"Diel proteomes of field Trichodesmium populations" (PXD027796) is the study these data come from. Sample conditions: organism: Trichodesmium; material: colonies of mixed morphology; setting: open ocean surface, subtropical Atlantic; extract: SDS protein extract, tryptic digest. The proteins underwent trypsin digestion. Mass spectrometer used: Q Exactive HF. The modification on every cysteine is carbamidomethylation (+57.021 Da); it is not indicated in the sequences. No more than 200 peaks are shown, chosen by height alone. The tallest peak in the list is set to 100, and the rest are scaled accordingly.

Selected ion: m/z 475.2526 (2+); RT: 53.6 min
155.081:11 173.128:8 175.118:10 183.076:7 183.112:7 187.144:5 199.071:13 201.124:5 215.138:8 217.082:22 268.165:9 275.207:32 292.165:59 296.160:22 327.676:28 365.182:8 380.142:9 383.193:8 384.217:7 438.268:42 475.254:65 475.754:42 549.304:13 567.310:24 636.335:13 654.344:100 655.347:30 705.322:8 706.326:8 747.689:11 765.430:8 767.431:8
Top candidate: [Gln->pyro-Glu]-QALSEYKK [0.99]
Molecular formula: C43H68N10O14 | Share of listed intensity explained: 91% | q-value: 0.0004 | Precursor neutral mass: 948.491 Da | Residues the ladder does not order: Q1-A2
Annotated peaks:
mz,ion
155.081,a2
173.128,internal LS-CO
183.076,b2
183.112,internal LS-H2O
199.071,internal SE-H2O
201.124,internal LS
217.082,internal SE
268.165,a3
275.207,y2
292.165,internal YK
296.160,b3
327.676,y5²⁺
365.182,b4-H2O
380.142,internal SEY
383.193,b4
384.217,y6²⁺
438.268,y3
475.254,parent²⁺
475.754,parent²⁺+i
549.304,y4-H2O
567.310,y4
636.335,y5-H2O
654.344,y5
655.347,y5+i
767.431,y6